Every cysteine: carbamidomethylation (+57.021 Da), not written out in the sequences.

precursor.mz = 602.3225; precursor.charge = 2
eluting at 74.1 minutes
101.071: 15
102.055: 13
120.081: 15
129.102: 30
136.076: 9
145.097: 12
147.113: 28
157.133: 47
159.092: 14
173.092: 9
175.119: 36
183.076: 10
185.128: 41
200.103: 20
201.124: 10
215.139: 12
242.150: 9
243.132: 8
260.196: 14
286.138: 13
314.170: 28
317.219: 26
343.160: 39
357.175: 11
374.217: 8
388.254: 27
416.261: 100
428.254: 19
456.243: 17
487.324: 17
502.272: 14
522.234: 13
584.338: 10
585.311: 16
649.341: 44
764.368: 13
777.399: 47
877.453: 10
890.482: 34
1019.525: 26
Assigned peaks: 157.13 (a2+), 777.40 (y6+), 649.34 (y5+), 185.13 (b2+), 175.12 (y1+), 890.48 (y7+), 314.17 (b3+), 1019.53 (y8+), 120.08 (Imm-F), 101.07 (Imm-Q), 502.27 (y4+), 102.06 (Imm-E), 374.22 (y3+)
Assignment: ALELQFQQAR 90%
Modified residues: none | Molecular formula: C53H86N16O16 | Theoretical neutral mass: 1202.6408 Da | Precursor mass error: -8.6 ppm | Cleavages seen: 7 of 9 | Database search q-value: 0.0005

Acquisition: Enzyme: trypsin. The peptide ions were fragmented by HCD; the mass spectrometer was Orbitrap Exploris 480.